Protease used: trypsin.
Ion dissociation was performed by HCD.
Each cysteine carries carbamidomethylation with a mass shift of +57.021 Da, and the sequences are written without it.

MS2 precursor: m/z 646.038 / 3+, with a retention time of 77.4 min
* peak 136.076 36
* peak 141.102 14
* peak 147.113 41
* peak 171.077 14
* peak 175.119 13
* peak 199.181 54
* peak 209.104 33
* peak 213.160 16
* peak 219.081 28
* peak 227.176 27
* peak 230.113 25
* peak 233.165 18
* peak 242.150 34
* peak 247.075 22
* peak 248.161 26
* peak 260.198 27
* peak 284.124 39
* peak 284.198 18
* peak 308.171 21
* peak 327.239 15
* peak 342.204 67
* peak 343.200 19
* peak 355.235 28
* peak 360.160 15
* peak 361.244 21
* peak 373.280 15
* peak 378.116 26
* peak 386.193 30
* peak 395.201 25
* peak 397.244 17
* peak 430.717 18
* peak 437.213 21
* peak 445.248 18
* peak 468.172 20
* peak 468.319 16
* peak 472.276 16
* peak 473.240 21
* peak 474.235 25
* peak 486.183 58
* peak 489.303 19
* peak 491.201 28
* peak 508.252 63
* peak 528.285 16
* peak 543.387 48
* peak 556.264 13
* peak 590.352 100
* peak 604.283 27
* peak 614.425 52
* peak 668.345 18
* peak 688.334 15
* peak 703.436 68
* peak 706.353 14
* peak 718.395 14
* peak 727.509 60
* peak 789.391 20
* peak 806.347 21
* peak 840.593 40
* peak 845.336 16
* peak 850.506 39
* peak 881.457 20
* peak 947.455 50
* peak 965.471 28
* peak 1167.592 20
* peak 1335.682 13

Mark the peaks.
147.113 is y1 +K, 260.198 is y2 +L, 373.280 is y3 +L, 543.387 is y5 +GL, 614.425 is y6 +A, 727.509 is y7 +L, 840.593 is y8 +L, 209.104 is b2 +AH, 308.171 is b3 +V, 437.213 is b4 +E, 508.252 is b5 +A, 706.353 is b7 +PT, 965.471 is b10 +TAS, 789.391 is b8-18, 395.201 is b8-18^2, 430.717 is b9-18^2, 947.455 is b10-18, 474.235 is b10-18^2, 242.150 is internal-LAG, 284.198 is internal-GLL, 355.235 is internal-LLAG, 445.248 is internal-SMLL

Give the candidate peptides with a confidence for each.
AHVEAPTTASMLLAGLLLK, very strong
Likely co-fragmented peptide: LIDMMPADSDFITQLTK, 3+, precursor 646.99. Ions: 227.176 is b2, 248.161 is y2, 342.204 is b3, 361.244 is y3, 489.303 is y4, 590.352 is y5, 604.283 is b5, 703.436 is y6, 850.506 is y7, 1167.592 is y10, 1335.682 is y12